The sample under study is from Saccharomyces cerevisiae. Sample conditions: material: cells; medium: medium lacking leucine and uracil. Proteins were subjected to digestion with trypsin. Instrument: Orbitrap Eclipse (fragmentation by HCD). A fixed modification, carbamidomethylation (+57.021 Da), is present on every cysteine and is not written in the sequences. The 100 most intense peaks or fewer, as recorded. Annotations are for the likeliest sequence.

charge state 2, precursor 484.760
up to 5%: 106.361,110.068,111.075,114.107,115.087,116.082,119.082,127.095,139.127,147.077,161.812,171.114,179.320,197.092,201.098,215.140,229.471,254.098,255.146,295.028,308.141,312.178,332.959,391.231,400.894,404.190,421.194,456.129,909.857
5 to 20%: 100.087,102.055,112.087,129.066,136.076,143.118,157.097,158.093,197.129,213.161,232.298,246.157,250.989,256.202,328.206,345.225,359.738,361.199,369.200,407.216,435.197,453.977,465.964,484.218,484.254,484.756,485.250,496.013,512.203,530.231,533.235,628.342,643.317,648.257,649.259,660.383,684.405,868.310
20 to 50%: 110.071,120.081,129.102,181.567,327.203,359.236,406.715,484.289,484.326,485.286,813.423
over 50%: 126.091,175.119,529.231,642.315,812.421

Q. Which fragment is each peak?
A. 175.119 y1 +R | 312.178 y2 +H | 369.200 y3 +G | 529.231 y4 +C | 642.315 y5 +I | 812.421 y6 +K(ac) | 406.715 y6²⁺ | 157.097 b2 +GV | 327.203 b3 +K(ac) | 158.093 y1-NH3 | 512.203 y4-NH3 | 129.102 a2 | 484.756 prec²⁺ | 110.071 Imm-H | 112.087 Imm-R-NH3 | 126.091 Imm-K(ac)-NH3 | 143.118 Imm-K(ac) | 111.075 Imm-H isotope | 127.095 Imm-K(ac)-NH3 isotope | 328.206 b3 isotope | 407.216 y6²⁺ isotope | 530.231 y4 isotope | 643.317 y5 isotope | 813.423 y6 isotope

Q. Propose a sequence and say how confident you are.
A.
1. GVK(ac)ICGHR, almost certain

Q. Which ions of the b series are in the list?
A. b2 and b3.